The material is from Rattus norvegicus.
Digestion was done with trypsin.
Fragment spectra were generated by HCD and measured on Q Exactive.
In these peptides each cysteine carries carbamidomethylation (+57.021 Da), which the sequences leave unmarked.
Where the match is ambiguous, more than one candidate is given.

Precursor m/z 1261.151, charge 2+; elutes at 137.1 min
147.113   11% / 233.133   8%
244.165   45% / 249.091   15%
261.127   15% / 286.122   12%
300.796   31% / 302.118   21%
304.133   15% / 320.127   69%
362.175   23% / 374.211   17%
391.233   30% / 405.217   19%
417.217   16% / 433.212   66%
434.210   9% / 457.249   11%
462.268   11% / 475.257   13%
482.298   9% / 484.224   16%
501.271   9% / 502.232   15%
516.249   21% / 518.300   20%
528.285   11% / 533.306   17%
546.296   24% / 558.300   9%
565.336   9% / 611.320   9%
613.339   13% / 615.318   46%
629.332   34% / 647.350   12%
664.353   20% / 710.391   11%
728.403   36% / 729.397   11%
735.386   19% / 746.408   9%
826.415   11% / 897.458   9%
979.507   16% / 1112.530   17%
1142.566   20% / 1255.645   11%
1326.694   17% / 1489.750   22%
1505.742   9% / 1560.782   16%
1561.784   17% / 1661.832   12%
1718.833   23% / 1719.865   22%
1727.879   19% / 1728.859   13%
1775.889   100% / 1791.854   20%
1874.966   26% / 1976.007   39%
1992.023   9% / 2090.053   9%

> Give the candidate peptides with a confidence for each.
ATM[Oxidation]LLTVGGTAYAIYMLAMAAFPK (confidence 99%)

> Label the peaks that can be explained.
1775.889 (y17); 320.127 (b3); 433.212 (b4); 244.165 (y2); 1976.007 (y19); 728.403 (b7-H2O); 629.332 (b6-H2O); 391.233 (y3); 1874.966 (y18); 546.296 (b5); 1718.833 (y16); 362.175 (int TM[Oxidation]L); 1489.750 (y13); 302.118 (b3-H2O); 1142.566 (y10); 518.300 (a5); 664.353 (y6); 405.217 (a4); 735.386 (y7); 1561.784 (y14 isotope); 374.211 (y3-NH3); 1326.694 (y12); 533.306 (y5); 1560.782 (y14); 979.507 (y9); 249.091 (int TM[Oxidation]); 261.127 (int M[Oxidation]L); 475.257 (int TM[Oxidation]LL); 647.350 (b6); 1661.832 (y15); 1255.645 (y11); 528.285 (b5-H2O); 462.268 (y4); 147.113 (y1); 482.298 (b5-CH4SO); 746.408 (b7); 233.133 (int M[Oxidation]L-CO)

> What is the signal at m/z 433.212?
The annotation at m/z 433.212 is b4, which stands for the first 4 residues (ATML), charge 1+.